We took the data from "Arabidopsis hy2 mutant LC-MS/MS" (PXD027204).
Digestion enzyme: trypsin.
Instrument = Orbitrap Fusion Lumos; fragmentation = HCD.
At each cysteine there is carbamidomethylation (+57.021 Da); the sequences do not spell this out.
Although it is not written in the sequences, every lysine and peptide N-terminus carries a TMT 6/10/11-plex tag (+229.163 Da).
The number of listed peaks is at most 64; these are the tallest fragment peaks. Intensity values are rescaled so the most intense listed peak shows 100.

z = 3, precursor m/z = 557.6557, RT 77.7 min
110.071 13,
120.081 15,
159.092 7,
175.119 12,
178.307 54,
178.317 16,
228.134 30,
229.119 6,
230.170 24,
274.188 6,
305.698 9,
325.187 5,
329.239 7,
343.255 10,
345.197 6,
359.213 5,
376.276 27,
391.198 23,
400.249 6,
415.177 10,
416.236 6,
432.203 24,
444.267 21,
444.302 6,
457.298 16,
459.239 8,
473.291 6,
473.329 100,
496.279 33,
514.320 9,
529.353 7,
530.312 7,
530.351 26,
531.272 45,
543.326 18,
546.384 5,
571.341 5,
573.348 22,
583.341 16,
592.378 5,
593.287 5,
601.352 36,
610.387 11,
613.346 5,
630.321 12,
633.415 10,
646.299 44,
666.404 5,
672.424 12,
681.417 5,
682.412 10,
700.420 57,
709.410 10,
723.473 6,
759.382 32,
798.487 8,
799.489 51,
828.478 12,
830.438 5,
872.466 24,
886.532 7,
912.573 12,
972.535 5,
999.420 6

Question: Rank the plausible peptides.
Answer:
1. VGAGSVVLIDVPCR - 0.99

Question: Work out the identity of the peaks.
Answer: 175.119 is y1; 230.170 is whole tag; 329.239 is b1; 415.177 is y3-NH3; 432.203 is y3; 457.298 is b3; 514.320 is b4; 531.272 is y4; 583.341 is b5-H2O; 601.352 is b5; 646.299 is y5; 672.424 is a6; 682.412 is b6-H2O; 700.420 is b6; 759.382 is y6; 799.489 is b7; 872.466 is y7; 912.573 is b8